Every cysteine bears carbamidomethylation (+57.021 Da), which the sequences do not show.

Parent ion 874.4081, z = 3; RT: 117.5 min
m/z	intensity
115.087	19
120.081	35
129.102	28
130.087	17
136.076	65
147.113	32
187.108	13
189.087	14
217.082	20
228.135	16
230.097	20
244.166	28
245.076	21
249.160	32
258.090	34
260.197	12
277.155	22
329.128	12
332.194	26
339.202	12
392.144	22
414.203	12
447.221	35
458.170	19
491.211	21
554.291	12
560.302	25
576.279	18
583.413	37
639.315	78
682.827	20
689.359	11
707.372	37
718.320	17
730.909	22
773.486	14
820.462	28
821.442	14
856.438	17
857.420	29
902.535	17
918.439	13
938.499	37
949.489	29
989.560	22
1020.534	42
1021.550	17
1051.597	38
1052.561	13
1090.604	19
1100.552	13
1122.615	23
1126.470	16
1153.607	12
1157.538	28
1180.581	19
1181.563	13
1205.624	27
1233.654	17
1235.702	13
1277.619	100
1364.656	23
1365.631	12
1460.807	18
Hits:
  YLDTTSSMTGSLSPCAELFIDGQK | confident
Mods: only the fixed ones
Error: -0.5 ppm
Cleavages seen: 12 of 23
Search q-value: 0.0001
Neutral mass: 2620.202 Da
Order not shown by the fragments: Y1-L2, D3-L12, G22-Q23
Annotation: 120.081 = imm F; 129.102 = y1-H2O; 130.087 = y1-NH3; 136.076 = imm Y; 147.113 = y1; 189.087 = internal-TS; 217.082 = internal-DT; 230.097 = internal-PC-CO; 249.160 = a2; 258.090 = internal-PC; 277.155 = b2; 329.128 = internal-PCA; 332.194 = y3; 447.221 = y4; 458.170 = internal-PCAE; 560.302 = y5; 639.315 = y11^2; 682.827 = y12^2; 689.359 = y6-H2O; 707.372 = y6; 718.320 = internal-PCAELF; 820.462 = y7; 918.439 = y17-H2O^2; 949.489 = y8; 1020.534 = y9; 1126.470 = b11-H2O; 1180.581 = y10; 1277.619 = y11; 1364.656 = y12

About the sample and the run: Digestion enzyme: trypsin. Fragmentation technique: HCD.